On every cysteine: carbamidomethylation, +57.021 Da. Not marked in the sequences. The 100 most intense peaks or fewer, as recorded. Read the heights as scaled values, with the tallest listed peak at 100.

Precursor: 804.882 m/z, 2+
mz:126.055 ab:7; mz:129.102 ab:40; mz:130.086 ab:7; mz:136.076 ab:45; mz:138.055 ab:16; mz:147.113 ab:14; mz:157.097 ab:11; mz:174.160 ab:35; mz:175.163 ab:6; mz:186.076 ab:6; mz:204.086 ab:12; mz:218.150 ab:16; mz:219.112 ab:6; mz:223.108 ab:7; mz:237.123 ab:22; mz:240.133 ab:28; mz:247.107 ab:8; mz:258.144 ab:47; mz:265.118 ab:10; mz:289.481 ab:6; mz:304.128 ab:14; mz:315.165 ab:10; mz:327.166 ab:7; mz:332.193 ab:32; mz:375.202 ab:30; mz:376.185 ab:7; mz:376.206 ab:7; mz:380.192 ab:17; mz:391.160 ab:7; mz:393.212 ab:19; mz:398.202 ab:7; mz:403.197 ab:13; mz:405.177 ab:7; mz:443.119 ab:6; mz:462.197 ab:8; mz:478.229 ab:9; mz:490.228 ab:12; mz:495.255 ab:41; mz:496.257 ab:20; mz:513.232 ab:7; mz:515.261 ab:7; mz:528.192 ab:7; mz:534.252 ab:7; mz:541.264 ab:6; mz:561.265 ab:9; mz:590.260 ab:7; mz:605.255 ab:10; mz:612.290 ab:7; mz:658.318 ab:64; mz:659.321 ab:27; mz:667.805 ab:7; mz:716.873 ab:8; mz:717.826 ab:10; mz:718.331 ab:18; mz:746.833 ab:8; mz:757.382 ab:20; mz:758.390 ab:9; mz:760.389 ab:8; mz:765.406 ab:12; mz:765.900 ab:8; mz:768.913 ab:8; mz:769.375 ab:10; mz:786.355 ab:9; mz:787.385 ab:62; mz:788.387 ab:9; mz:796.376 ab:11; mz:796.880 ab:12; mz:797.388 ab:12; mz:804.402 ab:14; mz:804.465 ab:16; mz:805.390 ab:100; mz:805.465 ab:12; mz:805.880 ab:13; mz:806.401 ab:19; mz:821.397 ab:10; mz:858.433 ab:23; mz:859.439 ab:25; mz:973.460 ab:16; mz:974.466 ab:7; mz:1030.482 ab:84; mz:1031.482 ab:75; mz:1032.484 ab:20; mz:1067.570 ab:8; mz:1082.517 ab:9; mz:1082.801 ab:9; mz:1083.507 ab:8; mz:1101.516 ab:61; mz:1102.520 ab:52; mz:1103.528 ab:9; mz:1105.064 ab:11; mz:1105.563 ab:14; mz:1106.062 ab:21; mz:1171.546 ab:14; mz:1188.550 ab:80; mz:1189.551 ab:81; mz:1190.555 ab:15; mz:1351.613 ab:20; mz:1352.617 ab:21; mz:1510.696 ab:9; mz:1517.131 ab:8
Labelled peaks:
  147.113 y1
  218.150 y2
  332.193 y3
  495.255 y4
  658.318 y5
  757.382 y6
  858.433 y7
  973.460 y8
  1030.482 y9
  1101.516 y10
  1188.550 y11
  1351.613 y12
  157.097 b2
  258.144 b3
  130.086 y1-17
  315.165 y3-17
  478.229 y4-17
  1083.507 y10-18
  717.826 y13-18(2+)
  746.833 y14-17(2+)
  240.133 b3-18
  403.197 b4-18
  490.228 b5-18
  561.265 b6-18
  129.102 a2
  237.123 int. TY-28
  247.107 int. TY-18
  265.118 int. TY
  136.076 imm. Y
  496.257 y4 isotope
  659.321 y5 isotope
  758.390 y6 isotope
  859.439 y7 isotope
  974.466 y8 isotope
  1031.482 y9 isotope
  1032.484 y9 2nd isotope
  1102.520 y10 isotope
  1103.528 y10 2nd isotope
  1189.551 y11 isotope
  1190.555 y11 2nd isotope
  1352.617 y12 isotope
Proposed sequence: VGTYSAGDTVYYNAK (confidence 99%)
PTMs: none | Formula: C72H105N17O25 | Cleavages seen: 13 of 14 | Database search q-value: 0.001 | Observed mass: 1607.749 Da | Specificity: one end was not made by the enzyme

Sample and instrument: Conditions of this sample: organism: Lactiplantibacillus plantarum; strain: PCM 2675; material: extracellular vesicles; medium: MRS agar. Digestion enzyme: trypsin. Note that the instrument was Q Exactive HF.